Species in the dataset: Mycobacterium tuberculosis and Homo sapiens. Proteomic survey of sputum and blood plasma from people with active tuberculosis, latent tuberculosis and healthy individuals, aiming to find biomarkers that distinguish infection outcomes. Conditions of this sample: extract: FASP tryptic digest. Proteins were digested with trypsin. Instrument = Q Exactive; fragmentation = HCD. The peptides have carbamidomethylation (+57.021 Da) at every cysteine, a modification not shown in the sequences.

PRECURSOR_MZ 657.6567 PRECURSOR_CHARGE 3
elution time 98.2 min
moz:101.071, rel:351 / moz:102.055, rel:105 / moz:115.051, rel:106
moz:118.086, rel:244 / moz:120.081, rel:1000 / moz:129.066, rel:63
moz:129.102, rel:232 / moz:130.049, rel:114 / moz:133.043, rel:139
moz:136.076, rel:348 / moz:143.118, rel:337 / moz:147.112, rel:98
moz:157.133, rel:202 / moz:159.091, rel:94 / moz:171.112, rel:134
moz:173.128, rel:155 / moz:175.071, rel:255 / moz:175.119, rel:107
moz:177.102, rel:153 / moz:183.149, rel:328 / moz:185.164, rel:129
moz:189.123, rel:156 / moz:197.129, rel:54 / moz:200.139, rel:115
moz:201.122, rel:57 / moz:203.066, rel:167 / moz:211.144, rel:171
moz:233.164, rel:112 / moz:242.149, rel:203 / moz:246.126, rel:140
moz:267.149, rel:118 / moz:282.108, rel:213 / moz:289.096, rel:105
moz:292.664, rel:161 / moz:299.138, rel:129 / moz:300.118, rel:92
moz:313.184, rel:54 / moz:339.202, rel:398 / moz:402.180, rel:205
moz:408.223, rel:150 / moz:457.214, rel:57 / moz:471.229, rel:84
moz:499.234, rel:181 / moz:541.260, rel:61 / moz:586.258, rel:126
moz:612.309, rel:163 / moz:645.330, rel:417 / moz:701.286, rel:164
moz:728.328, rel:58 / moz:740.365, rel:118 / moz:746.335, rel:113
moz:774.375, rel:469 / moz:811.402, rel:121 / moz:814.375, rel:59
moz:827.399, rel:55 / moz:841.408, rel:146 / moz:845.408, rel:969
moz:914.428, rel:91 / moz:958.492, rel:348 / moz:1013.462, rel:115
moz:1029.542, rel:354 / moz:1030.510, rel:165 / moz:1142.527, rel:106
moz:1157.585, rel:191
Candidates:
1. DSPIQCIQAIAENRADAV | confident
PTMs: only the fixed ones; Formula: C81H135N25O30S; Mass error: -2.3 ppm; Matched intensity: 46%; Bond coverage: 11 of 17; Organism: Homo sapiens; Observed mass: 1969.948 Da; Specificity: one end was not made by the enzyme; Order taken from the database: D1-S2, I4-Q5, Q8-A9, N13-D16
Annotated peaks: y1 (118.09), y2 (189.12), y6 (645.33), y7 (774.38), y8 (845.41), y9 (958.49), y11 (1157.59), b2 (203.07), b3 (300.12), b5 (541.26), b6 (701.29), b7 (814.38), b9 (1013.46), y2-18 (171.11), y8-18 (827.40), b3-18 (282.11), a2 (175.07), int IQA (313.18), int PIQ (339.20), int IQC (402.18), int NRAD (457.21), int AENR (471.23), int PIQC (499.23), immonium Q (101.07), immonium E (102.06), immonium C(cam) (133.04)